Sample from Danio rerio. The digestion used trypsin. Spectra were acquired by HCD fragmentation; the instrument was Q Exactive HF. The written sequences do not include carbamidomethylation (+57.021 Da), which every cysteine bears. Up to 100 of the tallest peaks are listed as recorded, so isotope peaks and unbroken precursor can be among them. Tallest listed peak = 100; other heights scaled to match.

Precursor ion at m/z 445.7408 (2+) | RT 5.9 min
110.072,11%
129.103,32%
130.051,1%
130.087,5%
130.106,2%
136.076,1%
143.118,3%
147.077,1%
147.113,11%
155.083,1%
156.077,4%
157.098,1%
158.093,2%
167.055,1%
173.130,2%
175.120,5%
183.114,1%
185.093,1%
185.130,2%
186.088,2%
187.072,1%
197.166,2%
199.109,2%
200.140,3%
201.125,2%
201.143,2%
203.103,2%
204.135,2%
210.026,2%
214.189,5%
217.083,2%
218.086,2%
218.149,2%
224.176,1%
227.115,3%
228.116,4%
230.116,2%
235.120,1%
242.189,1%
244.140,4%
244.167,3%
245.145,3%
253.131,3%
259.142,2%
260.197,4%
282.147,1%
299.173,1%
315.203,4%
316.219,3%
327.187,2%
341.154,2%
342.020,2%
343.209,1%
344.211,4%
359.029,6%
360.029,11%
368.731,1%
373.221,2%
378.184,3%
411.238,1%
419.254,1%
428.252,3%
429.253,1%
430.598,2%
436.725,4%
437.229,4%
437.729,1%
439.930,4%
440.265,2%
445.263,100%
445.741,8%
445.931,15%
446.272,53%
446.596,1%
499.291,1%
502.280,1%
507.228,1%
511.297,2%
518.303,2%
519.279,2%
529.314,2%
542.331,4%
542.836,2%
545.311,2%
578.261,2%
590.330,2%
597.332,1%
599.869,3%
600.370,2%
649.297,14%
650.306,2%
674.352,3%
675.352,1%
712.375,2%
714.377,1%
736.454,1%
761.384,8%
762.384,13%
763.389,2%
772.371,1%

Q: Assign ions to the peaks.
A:
y1-H2O+ 129.103
y1-NH3+ 130.087
y1-H2O+ M+1 130.106
y1+ 147.113
y2-H2O+ 200.140
y2-NH3+ 201.125
a2+ 214.189
y2+ 218.149
b2-H2O+ 224.176
b2+ 242.189
y3+ 378.184
prec++ 445.741
y4+ 507.228
y5+ 578.261
y6+ 649.297
y6+ M+1 650.306
y7+ 762.384
y7+ M+1 763.389

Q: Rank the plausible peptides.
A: KLAAECAK
Reliability: 99%